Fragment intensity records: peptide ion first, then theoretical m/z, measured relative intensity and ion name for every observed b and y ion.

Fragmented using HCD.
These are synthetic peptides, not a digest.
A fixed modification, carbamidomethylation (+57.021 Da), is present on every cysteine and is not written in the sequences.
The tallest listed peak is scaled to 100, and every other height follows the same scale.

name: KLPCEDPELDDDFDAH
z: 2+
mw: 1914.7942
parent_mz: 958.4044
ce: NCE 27
peakList:
  - mz: 156.077
    rel: 28
    ion: "y1"
  - mz: 227.114
    rel: 17
    ion: "y2"
  - mz: 242.186
    rel: 4
    ion: "b2"
  - mz: 339.239
    rel: 1
    ion: "b3"
  - mz: 342.141
    rel: 5
    ion: "y3"
  - mz: 489.209
    rel: 6
    ion: "y4"
  - mz: 499.270
    rel: 1
    ion: "b4"
  - mz: 587.238
    rel: 1
    ion: "y10++"
  - mz: 604.236
    rel: 5
    ion: "y5"
  - mz: 628.312
    rel: 2
    ion: "b5"
  - mz: 644.752
    rel: 1
    ion: "y11++"
  - mz: 714.303
    rel: 1
    ion: "b12++"
  - mz: 719.263
    rel: 5
    ion: "y6"
  - mz: 743.339
    rel: 17
    ion: "b6"
  - mz: 787.838
    rel: 1
    ion: "b13++"
  - mz: 789.288
    rel: 3
    ion: "y13++"
  - mz: 834.290
    rel: 6
    ion: "y7"
  - mz: 837.815
    rel: 100
    ion: "y14++"
  - mz: 845.351
    rel: 1
    ion: "b14++"
  - mz: 880.870
    rel: 1
    ion: "b15++"
  - mz: 894.357
    rel: 10
    ion: "y15++"
  - mz: 947.374
    rel: 7
    ion: "y8"
  - mz: 969.435
    rel: 2
    ion: "b8"
  - mz: 1076.417
    rel: 1
    ion: "y9"
  - mz: 1082.519
    rel: 2
    ion: "b9"
  - mz: 1173.469
    rel: 25
    ion: "y10"
  - mz: 1197.546
    rel: 2
    ion: "b10"
  - mz: 1288.496
    rel: 4
    ion: "y11"
  - mz: 1312.573
    rel: 1
    ion: "b11"
  - mz: 1417.539
    rel: 1
    ion: "y12"
  - mz: 1427.599
    rel: 1
    ion: "b12"

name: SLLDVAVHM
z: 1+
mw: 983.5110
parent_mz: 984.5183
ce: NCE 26
peakList:
  - mz: 287.117
    rel: 100
    ion: "y2"
  - mz: 386.186
    rel: 36
    ion: "y3"
  - mz: 429.234
    rel: 12
    ion: "b4"
  - mz: 457.223
    rel: 34
    ion: "y4"
  - mz: 528.303
    rel: 16
    ion: "b5"
  - mz: 556.291
    rel: 22
    ion: "y5"
  - mz: 599.340
    rel: 61
    ion: "b6"
  - mz: 671.318
    rel: 11
    ion: "y6"
  - mz: 698.408
    rel: 43
    ion: "b7"
  - mz: 784.402
    rel: 4
    ion: "y7"
  - mz: 835.467
    rel: 74
    ion: "b8"

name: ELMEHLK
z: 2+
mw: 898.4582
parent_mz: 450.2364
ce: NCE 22
peakList:
  - mz: 147.113
    rel: 19
    ion: "y1"
  - mz: 243.134
    rel: 27
    ion: "b2"
  - mz: 260.197
    rel: 14
    ion: "y2"
  - mz: 329.173
    rel: 25
    ion: "y5++"
  - mz: 374.174
    rel: 1
    ion: "b3"
  - mz: 385.715
    rel: 17
    ion: "y6++"
  - mz: 397.256
    rel: 24
    ion: "y3"
  - mz: 526.298
    rel: 39
    ion: "y4"
  - mz: 640.276
    rel: 3
    ion: "b5"
  - mz: 657.339
    rel: 100
    ion: "y5"
  - mz: 753.360
    rel: 8
    ion: "b6"
  - mz: 770.423
    rel: 7
    ion: "y6"

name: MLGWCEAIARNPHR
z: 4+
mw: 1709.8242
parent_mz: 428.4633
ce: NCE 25
peakList:
  - mz: 137.082
    rel: 1
    ion: "y3+++"
  - mz: 175.119
    rel: 16
    ion: "y1"
  - mz: 245.132
    rel: 13
    ion: "b2"
  - mz: 288.503
    rel: 3
    ion: "y7+++"
  - mz: 302.153
    rel: 3
    ion: "b3"
  - mz: 312.178
    rel: 2
    ion: "y2"
  - mz: 312.182
    rel: 2
    ion: "y8+++"
  - mz: 375.710
    rel: 21
    ion: "y6++"
  - mz: 408.540
    rel: 10
    ion: "y10+++"
  - mz: 432.252
    rel: 40
    ion: "y7++"
  - mz: 467.770
    rel: 58
    ion: "y8++"
  - mz: 470.567
    rel: 8
    ion: "y11+++"
  - mz: 489.574
    rel: 6
    ion: "y12+++"
  - mz: 527.269
    rel: 6
    ion: "y13+++"
  - mz: 532.291
    rel: 52
    ion: "y9++"
  - mz: 612.307
    rel: 100
    ion: "y10++"
  - mz: 648.263
    rel: 4
    ion: "b5"
  - mz: 705.346
    rel: 8
    ion: "y11++"
  - mz: 733.857
    rel: 18
    ion: "y12++"
  - mz: 777.306
    rel: 2
    ion: "b6"

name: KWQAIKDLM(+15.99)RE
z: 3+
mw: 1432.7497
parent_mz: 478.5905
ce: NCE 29
peakList:
  - mz: 148.060
    rel: 15
    ion: "y1"
  - mz: 257.642
    rel: 2
    ion: "b4++"
  - mz: 282.644
    rel: 2
    ion: "y4++"
  - mz: 304.162
    rel: 3
    ion: "y2"
  - mz: 314.184
    rel: 1
    ion: "b5++"
  - mz: 315.182
    rel: 4
    ion: "b2"
  - mz: 340.158
    rel: 1
    ion: "y5++"
  - mz: 404.205
    rel: 23
    ion: "y6++"
  - mz: 435.745
    rel: 11
    ion: "b7++"
  - mz: 443.240
    rel: 5
    ion: "b3"
  - mz: 451.197
    rel: 10
    ion: "y3"
  - mz: 460.747
    rel: 5
    ion: "y7++"
  - mz: 492.287
    rel: 2
    ion: "b8++"
  - mz: 496.266
    rel: 14
    ion: "y8++"
  - mz: 514.277
    rel: 19
    ion: "b4"
  - mz: 560.295
    rel: 30
    ion: "y9++"
  - mz: 564.281
    rel: 18
    ion: "y4"
  - mz: 565.805
    rel: 2
    ion: "b9++"
  - mz: 627.361
    rel: 19
    ion: "b5"
  - mz: 653.335
    rel: 100
    ion: "y10++"
  - mz: 679.308
    rel: 44
    ion: "y5"
  - mz: 755.456
    rel: 3
    ion: "b6"
  - mz: 807.403
    rel: 17
    ion: "y6"
  - mz: 920.487
    rel: 4
    ion: "y7"
  - mz: 991.524
    rel: 9
    ion: "y8"

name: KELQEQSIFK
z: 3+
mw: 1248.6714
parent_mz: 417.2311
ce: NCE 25
peakList:
  - mz: 147.113
    rel: 31
    ion: "y1"
  - mz: 204.136
    rel: 3
    ion: "y3++"
  - mz: 247.652
    rel: 4
    ion: "y4++"
  - mz: 250.147
    rel: 7
    ion: "b4++"
  - mz: 258.145
    rel: 9
    ion: "b2"
  - mz: 294.181
    rel: 66
    ion: "y2"
  - mz: 311.682
    rel: 2
    ion: "y5++"
  - mz: 314.669
    rel: 8
    ion: "b5++"
  - mz: 371.229
    rel: 40
    ion: "b3"
  - mz: 376.203
    rel: 1
    ion: "y6++"
  - mz: 378.698
    rel: 1
    ion: "b6++"
  - mz: 407.265
    rel: 19
    ion: "y3"
  - mz: 422.214
    rel: 3
    ion: "b7++"
  - mz: 494.297
    rel: 100
    ion: "y4"
  - mz: 499.287
    rel: 28
    ion: "b4"
  - mz: 622.356
    rel: 27
    ion: "y5"
  - mz: 628.330
    rel: 23
    ion: "b5"
  - mz: 751.398
    rel: 17
    ion: "y6"
  - mz: 756.389
    rel: 3
    ion: "b6"
  - mz: 843.421
    rel: 3
    ion: "b7"
  - mz: 956.505
    rel: 2
    ion: "b8"